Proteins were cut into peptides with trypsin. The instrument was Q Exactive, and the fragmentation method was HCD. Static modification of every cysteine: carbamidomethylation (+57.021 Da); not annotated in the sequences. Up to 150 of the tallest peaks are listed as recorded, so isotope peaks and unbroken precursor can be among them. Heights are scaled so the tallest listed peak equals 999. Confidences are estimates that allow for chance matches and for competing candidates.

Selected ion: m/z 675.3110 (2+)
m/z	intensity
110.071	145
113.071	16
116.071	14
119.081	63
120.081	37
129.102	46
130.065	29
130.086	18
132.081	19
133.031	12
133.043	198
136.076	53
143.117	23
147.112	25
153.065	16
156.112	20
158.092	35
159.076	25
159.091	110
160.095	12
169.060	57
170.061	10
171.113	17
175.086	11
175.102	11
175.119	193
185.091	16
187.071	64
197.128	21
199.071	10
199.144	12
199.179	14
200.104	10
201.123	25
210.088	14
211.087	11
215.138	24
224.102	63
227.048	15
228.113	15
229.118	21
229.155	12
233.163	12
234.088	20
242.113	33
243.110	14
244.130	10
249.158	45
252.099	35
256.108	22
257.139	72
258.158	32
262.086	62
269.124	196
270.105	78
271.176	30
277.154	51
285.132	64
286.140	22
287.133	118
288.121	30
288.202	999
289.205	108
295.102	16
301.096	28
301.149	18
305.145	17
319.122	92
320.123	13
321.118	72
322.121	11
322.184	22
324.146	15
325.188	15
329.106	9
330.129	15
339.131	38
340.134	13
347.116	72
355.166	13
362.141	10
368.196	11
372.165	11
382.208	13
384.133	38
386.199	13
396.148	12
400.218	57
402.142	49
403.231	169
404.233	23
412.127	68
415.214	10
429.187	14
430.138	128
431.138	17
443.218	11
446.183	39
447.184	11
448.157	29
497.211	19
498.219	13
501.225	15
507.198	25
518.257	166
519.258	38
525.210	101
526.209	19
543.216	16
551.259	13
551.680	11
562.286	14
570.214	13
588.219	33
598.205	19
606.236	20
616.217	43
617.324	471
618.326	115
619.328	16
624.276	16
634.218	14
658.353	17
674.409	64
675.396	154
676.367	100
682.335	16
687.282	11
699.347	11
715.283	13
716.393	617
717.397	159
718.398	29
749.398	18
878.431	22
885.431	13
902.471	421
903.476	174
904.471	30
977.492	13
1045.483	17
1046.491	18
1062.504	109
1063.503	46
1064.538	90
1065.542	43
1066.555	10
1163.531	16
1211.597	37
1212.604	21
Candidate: EGTCWVVDDIR
Estimated confidence: firm
Formula: C57H88N16O20S; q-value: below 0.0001
Assigned peaks: 288.202 y2, 716.393 y6, 617.324 y5, 902.471 y7, 133.043 C(cam) immonium, 175.119 y1, 903.476 y7 13C, 403.231 y3, 518.257 y4, 717.397 y6 13C, 430.138 b4-H2O, 618.326 y5 13C, 159.091 W immonium, 1062.504 y8, 289.205 y2 13C, 319.122 internal-CW-CO, 270.105 b3-H2O, 347.116 internal-CW, 187.071 b2, 262.086 internal-TC, 169.060 b2-H2O, 1063.503 y8 13C, 616.217 b5-H2O, 446.183 internal-CWV, 519.258 y4 13C, 158.092 y1-NH3, 271.176 y2-NH3, 904.471 y7 13C2, 288.121 b3, 718.398 y6 13C2, 159.076 a2, 201.123 internal-DI-CO, 404.233 y3 13C, 229.118 internal-DI, 234.088 internal-TC-CO, 1046.491 y8-NH3 13C, 1045.483 y8-NH3, 431.138 b4-H2O 13C, 619.328 y5 13C2, 330.129 internal-VDD, 501.225 y4-NH3, 386.199 y3-NH3, 715.283 b6-H2O, 320.123 internal-CW-CO 13C, 160.095 W immonium 13C, 199.144 internal-VV, 447.184 internal-CWV 13C